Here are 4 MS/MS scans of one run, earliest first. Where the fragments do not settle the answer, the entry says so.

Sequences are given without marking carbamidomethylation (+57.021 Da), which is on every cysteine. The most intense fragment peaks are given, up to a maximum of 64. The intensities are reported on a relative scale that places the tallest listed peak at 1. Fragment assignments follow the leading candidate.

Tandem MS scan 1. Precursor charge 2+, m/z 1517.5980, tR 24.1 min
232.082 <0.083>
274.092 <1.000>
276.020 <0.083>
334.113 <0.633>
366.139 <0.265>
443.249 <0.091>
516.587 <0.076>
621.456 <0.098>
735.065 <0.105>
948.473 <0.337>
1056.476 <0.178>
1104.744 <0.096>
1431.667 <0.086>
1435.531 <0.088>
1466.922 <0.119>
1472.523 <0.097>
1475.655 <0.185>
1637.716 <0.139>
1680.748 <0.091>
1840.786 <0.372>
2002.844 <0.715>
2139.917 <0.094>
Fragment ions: no assignments
Best hit: unknown

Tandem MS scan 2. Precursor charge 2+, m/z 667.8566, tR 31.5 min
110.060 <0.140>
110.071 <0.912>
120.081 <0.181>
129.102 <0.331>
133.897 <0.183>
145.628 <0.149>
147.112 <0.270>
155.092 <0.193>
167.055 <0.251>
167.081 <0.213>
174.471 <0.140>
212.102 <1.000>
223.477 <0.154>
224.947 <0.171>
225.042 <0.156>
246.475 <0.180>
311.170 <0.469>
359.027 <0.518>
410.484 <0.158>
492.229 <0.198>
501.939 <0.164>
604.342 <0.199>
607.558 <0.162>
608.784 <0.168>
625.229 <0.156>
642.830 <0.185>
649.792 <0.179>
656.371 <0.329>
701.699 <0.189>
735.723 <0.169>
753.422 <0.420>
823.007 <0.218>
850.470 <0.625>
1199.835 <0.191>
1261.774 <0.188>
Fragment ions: no assignments
Best hit: none found

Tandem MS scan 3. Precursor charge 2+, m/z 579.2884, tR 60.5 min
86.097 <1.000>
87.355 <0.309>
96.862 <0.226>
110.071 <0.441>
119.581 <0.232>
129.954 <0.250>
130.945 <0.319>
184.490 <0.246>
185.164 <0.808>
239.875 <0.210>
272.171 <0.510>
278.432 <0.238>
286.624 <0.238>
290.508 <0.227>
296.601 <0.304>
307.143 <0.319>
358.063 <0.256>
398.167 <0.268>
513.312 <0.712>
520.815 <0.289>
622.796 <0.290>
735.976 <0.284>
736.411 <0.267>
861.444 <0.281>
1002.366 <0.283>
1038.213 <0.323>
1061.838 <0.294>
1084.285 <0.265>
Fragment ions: no assignments
Best hit: unassigned

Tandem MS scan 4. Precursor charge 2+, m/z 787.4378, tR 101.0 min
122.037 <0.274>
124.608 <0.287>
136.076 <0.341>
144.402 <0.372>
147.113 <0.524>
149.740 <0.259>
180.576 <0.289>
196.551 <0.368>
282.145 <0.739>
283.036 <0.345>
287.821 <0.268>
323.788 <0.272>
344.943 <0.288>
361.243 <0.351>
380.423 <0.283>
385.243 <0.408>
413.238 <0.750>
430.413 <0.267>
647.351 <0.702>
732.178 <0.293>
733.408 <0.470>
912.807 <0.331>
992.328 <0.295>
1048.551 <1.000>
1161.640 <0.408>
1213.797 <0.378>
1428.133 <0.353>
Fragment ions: no assignments
Best hit: no reliable match

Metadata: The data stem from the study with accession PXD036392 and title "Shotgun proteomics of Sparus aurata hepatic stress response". The sample originates from Sparus aurata. The sample: material: liver; trial: hypoxia; time: 48 h. Digest: trypsin. The peptides were measured on Q Exactive.